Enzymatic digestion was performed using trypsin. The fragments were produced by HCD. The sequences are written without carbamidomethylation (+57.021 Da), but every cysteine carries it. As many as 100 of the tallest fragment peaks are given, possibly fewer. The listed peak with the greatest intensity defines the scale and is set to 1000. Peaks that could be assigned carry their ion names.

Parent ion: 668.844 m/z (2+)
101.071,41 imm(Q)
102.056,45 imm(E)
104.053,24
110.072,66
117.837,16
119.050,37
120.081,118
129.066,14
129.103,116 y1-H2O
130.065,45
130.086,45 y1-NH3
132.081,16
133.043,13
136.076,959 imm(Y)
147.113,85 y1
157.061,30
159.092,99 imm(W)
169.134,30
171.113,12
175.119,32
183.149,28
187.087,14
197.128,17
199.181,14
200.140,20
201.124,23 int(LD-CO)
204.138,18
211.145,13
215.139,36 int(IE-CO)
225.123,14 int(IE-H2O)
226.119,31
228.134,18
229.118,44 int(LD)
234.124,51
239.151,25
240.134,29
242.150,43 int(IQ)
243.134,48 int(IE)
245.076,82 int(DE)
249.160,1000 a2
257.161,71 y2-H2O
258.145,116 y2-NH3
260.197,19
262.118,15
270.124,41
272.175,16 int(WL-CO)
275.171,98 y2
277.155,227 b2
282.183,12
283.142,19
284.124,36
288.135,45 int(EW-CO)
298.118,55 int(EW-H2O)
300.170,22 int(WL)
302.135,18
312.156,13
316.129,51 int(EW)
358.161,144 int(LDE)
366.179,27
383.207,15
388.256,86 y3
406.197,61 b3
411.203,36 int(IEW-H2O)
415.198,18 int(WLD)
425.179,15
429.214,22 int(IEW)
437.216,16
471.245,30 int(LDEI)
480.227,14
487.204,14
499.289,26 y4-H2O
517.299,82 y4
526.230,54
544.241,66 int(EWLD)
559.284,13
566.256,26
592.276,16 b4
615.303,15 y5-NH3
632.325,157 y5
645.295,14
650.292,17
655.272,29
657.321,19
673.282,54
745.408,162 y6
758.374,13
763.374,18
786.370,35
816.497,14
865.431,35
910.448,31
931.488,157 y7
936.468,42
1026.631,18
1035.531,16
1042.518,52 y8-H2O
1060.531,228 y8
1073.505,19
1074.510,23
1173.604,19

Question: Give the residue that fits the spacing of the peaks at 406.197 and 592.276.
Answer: The gap equals 186.079 and corresponds to tryptophan (W), which has a residue mass of 186.079.

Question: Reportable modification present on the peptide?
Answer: No, nothing to report.

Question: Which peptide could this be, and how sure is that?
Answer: YIEWLDEIQK
Conf.: 99%
Further peaks fit a co-eluting peptide: NFYFLEMNTR, 2+, precursor 667.81. Ions: 175.119 (y1); 262.118 (b2); 425.179 (b3); 650.292 (y5); 763.374 (y6); 910.448 (y7); 1073.505 (y8)